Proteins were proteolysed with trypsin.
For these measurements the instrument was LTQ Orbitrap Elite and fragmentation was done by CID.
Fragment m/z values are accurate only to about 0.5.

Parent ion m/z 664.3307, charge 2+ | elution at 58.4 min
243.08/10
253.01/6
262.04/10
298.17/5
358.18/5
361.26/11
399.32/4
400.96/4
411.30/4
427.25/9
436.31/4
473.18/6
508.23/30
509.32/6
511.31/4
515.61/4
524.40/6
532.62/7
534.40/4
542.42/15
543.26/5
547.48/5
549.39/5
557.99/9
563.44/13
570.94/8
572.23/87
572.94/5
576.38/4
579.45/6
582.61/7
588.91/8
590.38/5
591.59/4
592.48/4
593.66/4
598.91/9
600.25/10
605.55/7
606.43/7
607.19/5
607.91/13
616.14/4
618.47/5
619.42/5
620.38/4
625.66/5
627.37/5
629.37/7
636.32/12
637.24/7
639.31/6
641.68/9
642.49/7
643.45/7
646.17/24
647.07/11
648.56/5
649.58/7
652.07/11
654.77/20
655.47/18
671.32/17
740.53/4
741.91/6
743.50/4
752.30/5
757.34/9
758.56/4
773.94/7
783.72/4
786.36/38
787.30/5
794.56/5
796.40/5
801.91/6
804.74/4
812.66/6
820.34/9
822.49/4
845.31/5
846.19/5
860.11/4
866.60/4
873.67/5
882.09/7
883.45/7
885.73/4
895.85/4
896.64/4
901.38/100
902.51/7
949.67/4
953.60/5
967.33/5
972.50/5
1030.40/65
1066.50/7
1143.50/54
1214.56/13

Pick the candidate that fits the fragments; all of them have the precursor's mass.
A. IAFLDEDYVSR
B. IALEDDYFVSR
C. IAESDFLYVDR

B - IALEDDYFVSR. Ion types: b and y; matched: 12 for A, 18 for B and 7 for C.

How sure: secure
Assigned peaks:
262.04 y2
361.26 y3
508.23 y4
671.32 y5
786.36 y6
901.38 y7
1030.40 y8
1143.50 y9
572.23 y9(2+)
1214.56 y10
607.91 y10(2+)
298.17 b3
427.25 b4
820.34 b7
967.33 b8
1066.50 b9
883.45 y7-H2O
563.44 y9-H2O(2+)
598.91 y10-H2O(2+)
639.31 b6-H2O
399.32 a4
655.47 prec-H2O(2+)
509.32 y4 M+1
787.30 y6 M+1
902.51 y7 M+1